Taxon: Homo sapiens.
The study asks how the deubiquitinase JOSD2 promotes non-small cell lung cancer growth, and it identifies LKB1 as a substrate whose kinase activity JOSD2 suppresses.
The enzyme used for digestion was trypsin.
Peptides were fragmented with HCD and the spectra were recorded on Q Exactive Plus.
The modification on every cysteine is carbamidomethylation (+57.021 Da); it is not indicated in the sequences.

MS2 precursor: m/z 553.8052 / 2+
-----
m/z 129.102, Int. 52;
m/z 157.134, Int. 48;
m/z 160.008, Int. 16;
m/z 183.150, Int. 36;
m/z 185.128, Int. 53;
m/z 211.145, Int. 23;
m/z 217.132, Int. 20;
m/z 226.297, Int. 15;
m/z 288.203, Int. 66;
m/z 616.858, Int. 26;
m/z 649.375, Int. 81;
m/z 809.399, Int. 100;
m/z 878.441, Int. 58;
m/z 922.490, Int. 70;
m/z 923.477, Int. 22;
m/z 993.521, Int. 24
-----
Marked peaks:
* 157.134 = a2
* 185.128 = b2
* 288.203 = y2
* 649.375 = y5
* 809.399 = y6
* 922.490 = y7
* 993.521 = y8
Candidates:
  LALCFVDIR (very high)
Mass error: +0.4 ppm
Intensity explained: 62%
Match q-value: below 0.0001
Species: Homo sapiens
Measured neutral mass: 1105.596 Da
Residues the ladder does not order: F5-D7, I8-R9